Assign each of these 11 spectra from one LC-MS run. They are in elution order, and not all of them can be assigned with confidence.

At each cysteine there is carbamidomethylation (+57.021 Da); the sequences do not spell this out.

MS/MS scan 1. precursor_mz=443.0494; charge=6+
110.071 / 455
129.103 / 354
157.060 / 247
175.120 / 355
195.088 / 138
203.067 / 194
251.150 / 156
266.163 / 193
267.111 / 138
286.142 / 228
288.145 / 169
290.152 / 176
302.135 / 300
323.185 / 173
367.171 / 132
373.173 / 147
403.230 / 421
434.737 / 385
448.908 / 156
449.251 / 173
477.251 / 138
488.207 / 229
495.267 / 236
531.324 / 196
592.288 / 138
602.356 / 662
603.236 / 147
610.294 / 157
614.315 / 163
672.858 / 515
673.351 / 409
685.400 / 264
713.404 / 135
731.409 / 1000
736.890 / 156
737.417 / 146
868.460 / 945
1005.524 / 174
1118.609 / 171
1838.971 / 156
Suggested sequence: unidentified

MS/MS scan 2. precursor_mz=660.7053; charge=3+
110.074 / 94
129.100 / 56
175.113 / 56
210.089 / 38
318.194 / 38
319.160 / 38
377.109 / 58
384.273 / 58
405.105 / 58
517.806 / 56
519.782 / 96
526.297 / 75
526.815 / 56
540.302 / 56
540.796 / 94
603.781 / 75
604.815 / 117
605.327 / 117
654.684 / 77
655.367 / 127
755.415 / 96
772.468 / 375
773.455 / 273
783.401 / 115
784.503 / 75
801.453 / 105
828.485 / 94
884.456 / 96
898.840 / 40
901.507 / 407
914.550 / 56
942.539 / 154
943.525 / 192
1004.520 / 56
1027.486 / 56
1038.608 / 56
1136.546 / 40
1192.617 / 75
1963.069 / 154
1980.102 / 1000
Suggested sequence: KKVDPFVSTIHLPHSFK (confidence 60%) or other (confidence 40%)
Labelled peaks: 1980.102 precursor; 901.507 b8; 755.415 y13++; 110.074 imm H; 129.100 b2++; 540.302 y9++

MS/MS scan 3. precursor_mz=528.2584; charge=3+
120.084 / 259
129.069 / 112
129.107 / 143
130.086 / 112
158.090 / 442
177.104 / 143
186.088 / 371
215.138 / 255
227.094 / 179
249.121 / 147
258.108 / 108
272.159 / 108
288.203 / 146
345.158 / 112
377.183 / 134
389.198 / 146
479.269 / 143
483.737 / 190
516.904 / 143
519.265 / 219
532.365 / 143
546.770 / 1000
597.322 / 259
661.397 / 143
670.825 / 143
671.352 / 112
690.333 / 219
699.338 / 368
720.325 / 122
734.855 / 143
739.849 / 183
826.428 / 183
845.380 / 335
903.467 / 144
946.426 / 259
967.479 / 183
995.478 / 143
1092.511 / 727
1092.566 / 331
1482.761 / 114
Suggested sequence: NAGFTPEEREGFTK (confidence 90%)
PTMs: none
Calculated mass: 1581.7423 Da
Precursor mass error: +7.0 ppm
Share of listed intensity explained: 35%
Labelled peaks: 546.770 y9++; 158.090 a2; 186.088 b2; 699.338 y12++; 690.333 y12-H2O++; 670.825 y11++; 734.855 y13++; 995.478 y8; 377.183 internal AGFT; 130.086 y1-NH3

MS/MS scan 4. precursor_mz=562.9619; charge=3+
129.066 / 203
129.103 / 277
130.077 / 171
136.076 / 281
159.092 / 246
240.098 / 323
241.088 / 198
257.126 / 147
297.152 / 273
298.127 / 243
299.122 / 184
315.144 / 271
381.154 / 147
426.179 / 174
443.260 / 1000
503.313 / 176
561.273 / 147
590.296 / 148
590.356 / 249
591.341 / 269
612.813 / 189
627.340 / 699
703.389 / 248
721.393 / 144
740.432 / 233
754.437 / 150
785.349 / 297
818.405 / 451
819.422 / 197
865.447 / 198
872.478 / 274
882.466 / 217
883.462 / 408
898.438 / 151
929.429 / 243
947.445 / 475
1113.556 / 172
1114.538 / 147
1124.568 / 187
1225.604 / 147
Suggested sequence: LEKGQAIEDLM[Oxidation]PAQK (confidence 90%)
PTMs: oxidation on M11
Calculated mass: 1685.8658 Da
Precursor mass error: -1.2 ppm
Share of listed intensity explained: 41%
Labelled peaks: 443.260 y4; 627.340 b6; 947.445 y8; 818.405 y7; 129.103 y1-H2O; 703.389 y6; 929.429 y8-H2O; 740.432 b7; 1113.556 y10-H2O; 590.296 y5; 1114.538 y10-NH3; 257.126 internal GQA

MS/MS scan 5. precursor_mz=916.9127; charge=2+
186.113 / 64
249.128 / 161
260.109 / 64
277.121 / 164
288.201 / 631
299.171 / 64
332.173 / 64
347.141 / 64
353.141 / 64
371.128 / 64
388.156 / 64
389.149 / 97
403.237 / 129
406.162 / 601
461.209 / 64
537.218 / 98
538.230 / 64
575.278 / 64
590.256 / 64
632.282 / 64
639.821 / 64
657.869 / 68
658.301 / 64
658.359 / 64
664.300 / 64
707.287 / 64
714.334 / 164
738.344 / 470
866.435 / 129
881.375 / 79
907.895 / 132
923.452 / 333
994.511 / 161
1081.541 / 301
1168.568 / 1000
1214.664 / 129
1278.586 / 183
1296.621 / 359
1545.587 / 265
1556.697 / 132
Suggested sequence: FEEMQSSAGKYGDDLR (confidence 99%)
PTMs: none
Calculated mass: 1831.8047 Da
Precursor mass error: +3.4 ppm
Share of listed intensity explained: 83%
Labelled peaks: 1168.568 y11; 288.201 y2; 406.162 b3; 738.344 y6; 1296.621 y12; 923.452 y8; 1081.541 y10; 1545.587 b14; 1278.586 y12-H2O; 277.121 b2; 714.334 y13++; 249.128 a2; 994.511 y9; 907.895 precursor-H2O++; 1556.697 y14; 403.237 y3; 866.435 y7; 389.149 internal EMQ; 260.109 internal MQ; 347.141 internal MQS; 388.156 b3-H2O; 575.278 y5; 707.287 b13-NH3++

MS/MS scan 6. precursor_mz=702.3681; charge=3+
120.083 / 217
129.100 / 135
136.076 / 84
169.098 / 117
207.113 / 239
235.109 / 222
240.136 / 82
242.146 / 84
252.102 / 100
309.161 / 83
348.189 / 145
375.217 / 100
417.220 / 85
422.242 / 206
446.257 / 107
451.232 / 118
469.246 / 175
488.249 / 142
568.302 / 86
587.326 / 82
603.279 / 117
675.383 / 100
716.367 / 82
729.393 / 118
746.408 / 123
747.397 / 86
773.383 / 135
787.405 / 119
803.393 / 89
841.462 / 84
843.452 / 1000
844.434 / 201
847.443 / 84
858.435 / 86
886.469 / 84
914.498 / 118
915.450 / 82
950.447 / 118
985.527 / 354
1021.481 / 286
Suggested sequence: AYLADPTAFAVAAPAASAAVEK (confidence 99%)
PTMs: none
Calculated mass: 2104.0841 Da
Precursor mass error: -0.8 ppm
Share of listed intensity explained: 61%
Labelled peaks: 843.452 y9; 985.527 y11; 1021.481 b10; 207.113 a2; 235.109 b2; 120.083 imm F; 348.189 b3; 488.249 internal PTAFA; 129.100 y1-H2O; 746.408 y8; 729.393 y16-NH3++; 914.498 y10; 950.447 b9; 169.098 internal AP; 446.257 y4; 375.217 y3; 803.393 b8; 136.076 imm Y

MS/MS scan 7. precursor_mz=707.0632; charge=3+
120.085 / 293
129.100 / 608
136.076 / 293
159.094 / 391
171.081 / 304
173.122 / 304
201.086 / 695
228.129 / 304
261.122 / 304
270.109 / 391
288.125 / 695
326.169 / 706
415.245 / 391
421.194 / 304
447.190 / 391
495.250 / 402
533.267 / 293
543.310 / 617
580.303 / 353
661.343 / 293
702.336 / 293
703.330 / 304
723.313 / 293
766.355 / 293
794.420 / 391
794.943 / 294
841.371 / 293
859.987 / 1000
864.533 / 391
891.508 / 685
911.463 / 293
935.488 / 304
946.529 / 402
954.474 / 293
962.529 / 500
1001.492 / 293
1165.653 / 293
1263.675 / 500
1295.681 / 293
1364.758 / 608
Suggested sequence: AESLLQITSTLAGKYPGELK (confidence 90%)
PTMs: none
Calculated mass: 2118.1572 Da
Precursor mass error: +5.0 ppm
Share of listed intensity explained: 37%
Labelled peaks: 859.987 y16++; 201.086 b2; 891.508 y8; 543.310 y5; 1364.758 y13; 962.529 y9; 1263.675 y12; 270.109 b3-H2O; 447.190 internal YPGE; 794.943 y15-NH3++; 136.076 imm Y

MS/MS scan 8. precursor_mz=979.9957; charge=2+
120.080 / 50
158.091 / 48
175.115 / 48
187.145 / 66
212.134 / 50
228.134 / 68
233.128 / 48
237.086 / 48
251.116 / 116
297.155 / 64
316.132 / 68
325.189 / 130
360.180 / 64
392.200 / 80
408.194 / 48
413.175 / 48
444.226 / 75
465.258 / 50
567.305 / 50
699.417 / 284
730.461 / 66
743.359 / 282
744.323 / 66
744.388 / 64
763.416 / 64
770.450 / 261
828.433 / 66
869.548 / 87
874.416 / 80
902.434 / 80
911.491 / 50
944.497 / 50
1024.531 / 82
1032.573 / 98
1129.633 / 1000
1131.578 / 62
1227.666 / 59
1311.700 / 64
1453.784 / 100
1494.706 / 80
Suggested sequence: HRSYSRSGSIHLHHER (confidence 60%) or other (confidence 40%)
Labelled peaks: 874.416 b7; 828.433 y6; 1131.578 b10; 158.091 y1-NH3

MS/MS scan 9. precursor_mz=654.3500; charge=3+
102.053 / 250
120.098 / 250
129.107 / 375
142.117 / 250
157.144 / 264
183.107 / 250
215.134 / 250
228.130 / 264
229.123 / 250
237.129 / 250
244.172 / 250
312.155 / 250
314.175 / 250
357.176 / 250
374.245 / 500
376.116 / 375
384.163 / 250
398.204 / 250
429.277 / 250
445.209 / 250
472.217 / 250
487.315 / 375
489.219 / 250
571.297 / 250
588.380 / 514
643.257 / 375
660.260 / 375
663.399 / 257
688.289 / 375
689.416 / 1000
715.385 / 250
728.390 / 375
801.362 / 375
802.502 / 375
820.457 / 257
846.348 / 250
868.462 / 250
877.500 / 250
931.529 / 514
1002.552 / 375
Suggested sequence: LAGADMEISAAELTTILNK (confidence 90%)
PTMs: none
Calculated mass: 1960.0187 Da
Precursor mass error: +4.8 ppm
Share of listed intensity explained: 34%
Labelled peaks: 689.416 y6; 588.380 y5; 931.529 y8; 374.245 y3; 376.116 internal DME; 487.315 y4; 688.289 b7; 801.362 b8; 802.502 y7

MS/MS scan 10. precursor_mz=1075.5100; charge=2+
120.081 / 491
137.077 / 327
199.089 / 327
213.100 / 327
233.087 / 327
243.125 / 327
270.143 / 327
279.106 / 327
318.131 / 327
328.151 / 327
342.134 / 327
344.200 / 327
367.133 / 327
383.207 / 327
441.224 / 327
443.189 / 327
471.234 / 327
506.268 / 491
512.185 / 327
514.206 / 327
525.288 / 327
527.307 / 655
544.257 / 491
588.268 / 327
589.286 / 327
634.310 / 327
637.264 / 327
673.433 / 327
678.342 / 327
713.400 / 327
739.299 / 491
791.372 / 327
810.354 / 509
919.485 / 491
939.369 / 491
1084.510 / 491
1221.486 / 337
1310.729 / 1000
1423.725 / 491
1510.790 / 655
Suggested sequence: ESYCTSLDLYNMLTGAIAK (confidence 60%) or other (confidence 40%)
Labelled peaks: 673.433 y7

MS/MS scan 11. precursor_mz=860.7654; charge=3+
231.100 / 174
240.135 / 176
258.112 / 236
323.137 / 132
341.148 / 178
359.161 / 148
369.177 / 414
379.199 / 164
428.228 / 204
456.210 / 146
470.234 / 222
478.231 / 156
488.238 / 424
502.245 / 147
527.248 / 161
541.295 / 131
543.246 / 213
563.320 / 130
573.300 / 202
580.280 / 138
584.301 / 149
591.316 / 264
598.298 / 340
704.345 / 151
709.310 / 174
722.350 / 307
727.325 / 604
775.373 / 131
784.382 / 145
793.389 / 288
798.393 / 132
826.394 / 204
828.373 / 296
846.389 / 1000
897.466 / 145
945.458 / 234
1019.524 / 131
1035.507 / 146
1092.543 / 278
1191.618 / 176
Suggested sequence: none found

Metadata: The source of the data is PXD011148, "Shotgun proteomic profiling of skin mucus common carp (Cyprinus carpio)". The sample was taken from Cyprinus carpio. Sample details: material: skin mucus; treatment: Ichthyophthirius multifiliis exposure by cohabitation; time: 1 day post-exposure; group: exposed 1 day. The peptides result from digestion with trypsin. These spectra were measured on TripleTOF 5600.